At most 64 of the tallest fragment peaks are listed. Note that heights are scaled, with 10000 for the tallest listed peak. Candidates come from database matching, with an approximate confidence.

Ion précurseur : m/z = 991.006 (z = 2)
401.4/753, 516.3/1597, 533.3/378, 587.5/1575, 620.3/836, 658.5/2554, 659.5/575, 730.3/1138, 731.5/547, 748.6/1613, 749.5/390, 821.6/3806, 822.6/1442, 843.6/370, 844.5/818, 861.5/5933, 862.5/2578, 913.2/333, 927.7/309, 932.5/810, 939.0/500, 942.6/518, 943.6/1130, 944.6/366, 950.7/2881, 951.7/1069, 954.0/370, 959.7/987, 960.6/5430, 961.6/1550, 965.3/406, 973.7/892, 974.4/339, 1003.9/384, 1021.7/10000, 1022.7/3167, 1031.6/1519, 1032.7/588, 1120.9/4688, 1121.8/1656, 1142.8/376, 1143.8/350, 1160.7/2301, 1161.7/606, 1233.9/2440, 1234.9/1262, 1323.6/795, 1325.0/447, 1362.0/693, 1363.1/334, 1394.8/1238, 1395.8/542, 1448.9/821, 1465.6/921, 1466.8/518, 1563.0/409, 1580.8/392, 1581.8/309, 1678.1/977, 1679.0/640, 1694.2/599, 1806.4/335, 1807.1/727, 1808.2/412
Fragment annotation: 587.5 -> y5 | 658.5 -> y6 +A | 821.6 -> y7 +Y | 950.7 -> y8 +E | 1021.7 -> y9 +A | 1120.9 -> y10 +V | 1233.9 -> y11 +L | 1362.0 -> y12 +Q | 1448.9 -> y13 +S | 1678.1 -> y15 +DN | 913.2 -> y16++ +F | 533.3 -> b4 | 620.3 -> b5 +S | 748.6 -> b6 +Q | 861.5 -> b7 +L | 960.6 -> b8 +V | 1031.6 -> b9 +A | 1160.7 -> b10 +E | 1323.6 -> b11 +Y | 1394.8 -> b12 +A | 1465.6 -> b13 +A | 1580.8 -> b14 +D | 730.3 -> b6-H2O | 843.6 -> b7-H2O | 844.5 -> b7-NH3 | 942.6 -> b8-H2O | 943.6 -> b8-NH3 | 1142.8 -> b10-H2O | 516.3 -> b4-NH3 or y4 | 932.5 -> y8-H2O or a8 | 659.5 -> y6 isotope | 749.5 -> b6 isotope | 822.6 -> y7 isotope | 862.5 -> b7 isotope | 944.6 -> b8-NH3 isotope | 951.7 -> y8 isotope | 961.6 -> b8 isotope | 1022.7 -> y9 isotope | 1032.7 -> b9 isotope | 1121.8 -> y10 isotope | 1161.7 -> b10 isotope | 1234.9 -> y11 isotope | 1363.1 -> y12 isotope | 1395.8 -> b12 isotope | 1581.8 -> b14 isotope | 1679.0 -> y15 isotope
Peptide: [Carbamidomethyl]-VFDNSQLVAEYAADIIR
Conf.: high, 85%
Alternative assignments: something unlisted [very low, 15%]
Mods: carbamidomethylation on the N-terminus; Calculated monoisotopic mass: 1979.9953 Da; Bonds covered: 13 of 16; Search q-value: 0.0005; Source protein: Uncharacterized protein (NWMN_1746, A0A0H3KHB9); Position in protein: 7-23; Protein's organism: Staphylococcus aureus; Observed mass: 1979.997 Da; Stretches of unproven order: D3-N4, I15-R17

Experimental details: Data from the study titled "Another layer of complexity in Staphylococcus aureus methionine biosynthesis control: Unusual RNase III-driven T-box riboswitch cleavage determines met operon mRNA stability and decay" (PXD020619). The sample under study is from Staphylococcus aureus subsp. aureus str. Newman. The sample: strain: Newman; material: cells; medium: chemically defined medium without methionine; treatment: methionine addition after methionine deprivation; dose: 10 mM methionine; time: 60 min after methionine addition; method: Orbitrap Elite, label-free. Digest: trypsin. Fragmentation technique: CID. Fragments were measured at unit resolution, so match them within 0.5 m/z.